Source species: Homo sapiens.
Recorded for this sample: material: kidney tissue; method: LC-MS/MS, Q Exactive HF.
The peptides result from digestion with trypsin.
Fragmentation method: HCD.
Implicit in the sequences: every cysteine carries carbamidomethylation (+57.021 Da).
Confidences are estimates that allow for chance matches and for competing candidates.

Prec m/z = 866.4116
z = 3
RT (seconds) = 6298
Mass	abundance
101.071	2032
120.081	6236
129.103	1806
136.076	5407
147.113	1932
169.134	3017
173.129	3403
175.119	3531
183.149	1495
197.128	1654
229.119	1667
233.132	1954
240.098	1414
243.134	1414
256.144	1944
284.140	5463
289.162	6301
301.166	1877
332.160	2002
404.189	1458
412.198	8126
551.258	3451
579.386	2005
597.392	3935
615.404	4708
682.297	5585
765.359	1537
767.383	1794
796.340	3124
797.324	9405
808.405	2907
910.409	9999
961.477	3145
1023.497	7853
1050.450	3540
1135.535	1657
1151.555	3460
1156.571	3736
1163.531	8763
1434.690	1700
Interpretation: DSPVIDGHNDLPWQLLDMFN[Deamidated]NR
Confidence in the match: 90%
Runners-up: DSPVIDGHNDLPWQLLDMFNN[Deamidated]R, 5%
The doubt is over which residue is modified.
Chemical formula: C114H169N31O37S; Precursor error: +4.4 ppm; Explained intensity: 66%; Bond coverage: 11 of 21; Species: Homo sapiens
Identified fragments, assuming the first: 101.071 -> imm(Q), 120.081 -> imm(F), 169.134 -> int(PV-CO), 175.119 -> y1, 197.128 -> int(PV), 229.119 -> int(ID), 256.144 -> int(PW-CO), 284.140 -> int(PW), 289.162 -> y2, 404.189 -> y3, 412.198 -> int(PWQ), 551.258 -> y4, 682.297 -> y5, 797.324 -> y6, 910.409 -> y7, 1023.497 -> y8, 1050.450 -> b10, 1135.535 -> a11, 1151.555 -> y9, 1163.531 -> b11, 1434.690 -> y11